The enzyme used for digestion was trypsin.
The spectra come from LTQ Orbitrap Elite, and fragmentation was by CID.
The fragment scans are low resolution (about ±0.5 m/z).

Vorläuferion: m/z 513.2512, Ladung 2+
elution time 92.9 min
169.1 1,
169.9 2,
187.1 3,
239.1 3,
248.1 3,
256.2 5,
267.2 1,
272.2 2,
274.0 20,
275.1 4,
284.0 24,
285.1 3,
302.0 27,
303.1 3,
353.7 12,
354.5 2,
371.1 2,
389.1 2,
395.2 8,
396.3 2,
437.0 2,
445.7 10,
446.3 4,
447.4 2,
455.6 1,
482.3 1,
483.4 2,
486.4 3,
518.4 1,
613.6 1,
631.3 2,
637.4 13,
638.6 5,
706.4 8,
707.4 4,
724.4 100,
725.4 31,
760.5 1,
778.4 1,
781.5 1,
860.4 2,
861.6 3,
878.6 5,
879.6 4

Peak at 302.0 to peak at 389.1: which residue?
They sit 87.1 apart, and that matches serine (S) (residue mass 87.0).

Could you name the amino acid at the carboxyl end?
K (lysine).

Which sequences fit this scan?
DWSEIFTK (prob. 99%)

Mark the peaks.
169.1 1 unassigned,
169.9 2 unassigned,
187.1 3 unassigned,
239.1 3 unassigned,
248.1 3 y2,
256.2 5 unassigned,
267.2 1 unassigned,
272.2 2 unassigned,
274.0 20 a2,
275.1 4 unassigned,
284.0 24 b2-H2O,
285.1 3 unassigned,
302.0 27 b2,
303.1 3 unassigned,
353.7 12 y6-H2O++,
354.5 2 unassigned,
371.1 2 unassigned,
389.1 2 b3,
395.2 8 y3,
396.3 2 y3 M+1,
437.0 2 unassigned,
445.7 10 unassigned,
446.3 4 unassigned,
447.4 2 unassigned,
455.6 1 unassigned,
482.3 1 unassigned,
483.4 2 unassigned,
486.4 3 unassigned,
518.4 1 unassigned,
613.6 1 unassigned,
631.3 2 b5,
637.4 13 y5,
638.6 5 y5 M+1,
706.4 8 y6-H2O,
707.4 4 unassigned,
724.4 100 y6,
725.4 31 y6 M+1,
760.5 1 unassigned,
778.4 1 unassigned,
781.5 1 unassigned,
860.4 2 unassigned,
861.6 3 unassigned,
878.6 5 unassigned,
879.6 4 unassigned

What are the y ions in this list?
y2, y3, y5 and y6.

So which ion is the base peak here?
m/z 724.4 is labelled y6, which refers to the last 6 residues (SEIFTK), charge 1+.

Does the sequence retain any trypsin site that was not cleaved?
No missed sites.